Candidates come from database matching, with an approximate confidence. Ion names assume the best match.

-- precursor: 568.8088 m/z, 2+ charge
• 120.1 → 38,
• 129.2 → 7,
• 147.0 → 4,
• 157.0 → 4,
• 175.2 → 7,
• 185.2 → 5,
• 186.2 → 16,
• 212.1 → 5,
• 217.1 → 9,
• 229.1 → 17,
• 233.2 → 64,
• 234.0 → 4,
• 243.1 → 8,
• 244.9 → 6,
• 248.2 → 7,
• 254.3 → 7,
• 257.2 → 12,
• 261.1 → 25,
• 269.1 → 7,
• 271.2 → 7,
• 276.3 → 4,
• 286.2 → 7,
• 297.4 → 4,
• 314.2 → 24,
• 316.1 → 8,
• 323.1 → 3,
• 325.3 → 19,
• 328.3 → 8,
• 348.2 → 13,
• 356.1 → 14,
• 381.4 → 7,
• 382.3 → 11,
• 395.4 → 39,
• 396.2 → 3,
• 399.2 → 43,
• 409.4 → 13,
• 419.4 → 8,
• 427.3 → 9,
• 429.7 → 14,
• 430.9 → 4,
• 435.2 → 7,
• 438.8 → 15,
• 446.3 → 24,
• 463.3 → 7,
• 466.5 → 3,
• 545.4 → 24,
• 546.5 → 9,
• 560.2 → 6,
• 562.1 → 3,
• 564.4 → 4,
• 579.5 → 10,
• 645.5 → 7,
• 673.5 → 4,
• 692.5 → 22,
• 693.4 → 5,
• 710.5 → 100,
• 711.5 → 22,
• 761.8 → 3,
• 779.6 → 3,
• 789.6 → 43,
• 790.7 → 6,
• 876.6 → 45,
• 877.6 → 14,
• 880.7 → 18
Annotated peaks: 248.2 y_2 +TK | 395.4 y_3 +F | 710.5 y_6 +PAF | 880.7 y_8 +GI | 186.2 b_3 +AGG | 257.2 b_4 +A | 314.2 b_5 +G | 427.3 b_6 +I | 692.5 y_6-H2O | 409.4 b_6-H2O | 286.2 a_5 | 120.1 imm(F) | 396.2 y_3+i | 711.5 y_6+i
Suggested sequence: AGGAGIPAFFTK (95%)
Share of listed intensity explained: 36% | Bonds covered: 6 of 11 | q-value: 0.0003 | Neutral mass: 1135.603 Da

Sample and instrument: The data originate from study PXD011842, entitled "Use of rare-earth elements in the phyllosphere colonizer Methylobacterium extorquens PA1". Sample: Methylorubrum extorquens PA1. Sample conditions: strain: PA1; material: bacterial cells. The digestion used trypsin. MS instrument: Orbitrap Fusion | fragmentation: HCD. Fragment tolerance: 0.5 m/z.